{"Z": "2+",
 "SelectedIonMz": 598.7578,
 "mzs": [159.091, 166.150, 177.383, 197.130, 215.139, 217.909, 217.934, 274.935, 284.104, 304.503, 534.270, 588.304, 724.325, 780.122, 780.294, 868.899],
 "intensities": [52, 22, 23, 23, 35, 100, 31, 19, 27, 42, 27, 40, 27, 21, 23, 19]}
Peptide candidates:
* DYGHGSYGGQR (60%)
Annotated peaks:
m/z 724.325: y7
m/z 780.294: b7

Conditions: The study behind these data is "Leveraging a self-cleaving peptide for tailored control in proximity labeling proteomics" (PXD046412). The analysed material came from Homo sapiens. Sample conditions: material: cells; extract: streptavidin pull-down of biotinylated proteins. Cleaved with trypsin. Instrument of acquisition: Q Exactive HF. Note that fragments of known charge are reported as if singly charged.